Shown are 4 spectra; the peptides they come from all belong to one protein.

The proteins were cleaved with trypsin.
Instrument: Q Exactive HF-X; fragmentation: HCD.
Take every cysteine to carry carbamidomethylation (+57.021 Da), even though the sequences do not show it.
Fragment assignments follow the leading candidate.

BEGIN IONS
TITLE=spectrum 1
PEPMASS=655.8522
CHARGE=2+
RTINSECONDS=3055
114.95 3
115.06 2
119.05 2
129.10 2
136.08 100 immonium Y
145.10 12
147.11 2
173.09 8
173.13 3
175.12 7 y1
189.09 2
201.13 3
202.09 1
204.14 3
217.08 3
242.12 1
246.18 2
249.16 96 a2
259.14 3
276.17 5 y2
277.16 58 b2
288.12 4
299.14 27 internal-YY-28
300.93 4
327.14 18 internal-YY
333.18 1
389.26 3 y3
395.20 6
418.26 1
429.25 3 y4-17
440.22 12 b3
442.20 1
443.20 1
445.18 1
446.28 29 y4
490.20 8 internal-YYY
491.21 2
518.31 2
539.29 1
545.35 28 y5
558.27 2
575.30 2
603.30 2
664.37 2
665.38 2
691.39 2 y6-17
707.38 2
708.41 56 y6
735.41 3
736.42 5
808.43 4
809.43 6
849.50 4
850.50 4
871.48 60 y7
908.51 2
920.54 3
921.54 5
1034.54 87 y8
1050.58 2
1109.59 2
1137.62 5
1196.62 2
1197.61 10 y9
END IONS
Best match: LYYYYVGITR
P(correct): 0.99

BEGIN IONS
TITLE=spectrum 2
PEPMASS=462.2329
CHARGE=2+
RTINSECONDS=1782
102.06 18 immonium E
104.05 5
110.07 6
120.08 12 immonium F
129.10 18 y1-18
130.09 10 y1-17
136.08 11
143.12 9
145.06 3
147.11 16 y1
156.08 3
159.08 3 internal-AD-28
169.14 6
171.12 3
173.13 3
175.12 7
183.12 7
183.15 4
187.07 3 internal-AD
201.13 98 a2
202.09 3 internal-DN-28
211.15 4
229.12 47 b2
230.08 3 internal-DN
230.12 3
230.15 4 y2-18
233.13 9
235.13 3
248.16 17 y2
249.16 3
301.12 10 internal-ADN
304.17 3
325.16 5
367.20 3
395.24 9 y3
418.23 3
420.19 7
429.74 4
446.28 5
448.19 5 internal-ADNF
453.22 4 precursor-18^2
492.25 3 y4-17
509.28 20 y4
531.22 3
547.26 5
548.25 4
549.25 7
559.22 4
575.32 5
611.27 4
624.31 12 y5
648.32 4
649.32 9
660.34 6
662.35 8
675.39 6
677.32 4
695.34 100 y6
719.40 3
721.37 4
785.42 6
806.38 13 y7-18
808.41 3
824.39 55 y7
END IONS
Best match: VEADNFTK
P(correct): 0.99

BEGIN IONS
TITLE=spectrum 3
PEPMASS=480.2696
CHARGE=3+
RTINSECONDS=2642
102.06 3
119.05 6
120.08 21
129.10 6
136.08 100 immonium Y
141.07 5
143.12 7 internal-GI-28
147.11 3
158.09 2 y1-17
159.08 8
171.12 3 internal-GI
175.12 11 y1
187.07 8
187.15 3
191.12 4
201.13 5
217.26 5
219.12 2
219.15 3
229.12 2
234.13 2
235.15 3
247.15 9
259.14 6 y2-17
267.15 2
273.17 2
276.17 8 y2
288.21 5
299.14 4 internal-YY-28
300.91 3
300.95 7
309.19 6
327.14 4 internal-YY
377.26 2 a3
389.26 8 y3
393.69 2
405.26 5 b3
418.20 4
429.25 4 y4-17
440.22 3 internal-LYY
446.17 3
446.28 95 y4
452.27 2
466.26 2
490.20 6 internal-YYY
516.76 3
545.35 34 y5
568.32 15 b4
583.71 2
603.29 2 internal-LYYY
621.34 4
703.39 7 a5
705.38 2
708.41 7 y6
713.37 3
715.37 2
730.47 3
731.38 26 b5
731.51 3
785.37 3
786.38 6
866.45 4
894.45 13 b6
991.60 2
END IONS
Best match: KLYYYYVGITR
P(correct): 0.99

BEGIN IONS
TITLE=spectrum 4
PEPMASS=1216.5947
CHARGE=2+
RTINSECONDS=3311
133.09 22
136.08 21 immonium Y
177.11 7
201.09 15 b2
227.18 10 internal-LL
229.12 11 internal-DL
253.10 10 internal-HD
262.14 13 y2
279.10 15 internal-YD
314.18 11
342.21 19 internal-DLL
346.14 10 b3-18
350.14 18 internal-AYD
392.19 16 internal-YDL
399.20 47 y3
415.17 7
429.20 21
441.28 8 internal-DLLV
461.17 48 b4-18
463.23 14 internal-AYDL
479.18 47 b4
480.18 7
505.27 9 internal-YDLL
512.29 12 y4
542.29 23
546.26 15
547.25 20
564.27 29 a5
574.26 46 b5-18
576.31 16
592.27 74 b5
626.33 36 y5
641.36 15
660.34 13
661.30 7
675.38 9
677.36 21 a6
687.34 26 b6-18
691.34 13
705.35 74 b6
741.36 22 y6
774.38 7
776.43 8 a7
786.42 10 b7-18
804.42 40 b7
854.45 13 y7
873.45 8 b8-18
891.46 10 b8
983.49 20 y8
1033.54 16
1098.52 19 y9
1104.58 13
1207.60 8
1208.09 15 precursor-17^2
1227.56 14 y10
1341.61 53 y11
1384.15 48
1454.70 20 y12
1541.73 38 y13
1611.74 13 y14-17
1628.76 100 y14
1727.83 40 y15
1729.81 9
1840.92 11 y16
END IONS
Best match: EAYDLLVSSINEDELDNIHDK
P(correct): 0.99

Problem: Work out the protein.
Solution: Helix-turn-helix transcriptional regulator (CKN69_05805, A0A2R8A313, Carnobacterium divergens).

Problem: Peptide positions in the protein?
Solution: EAYDLLVSSINEDELDNIHDK (89-109), KLYYYYVGITR (110-120), LYYYYVGITR (111-120), VEADNFTK (187-194).

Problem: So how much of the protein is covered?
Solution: Coverage = 40/292 residues = 14%.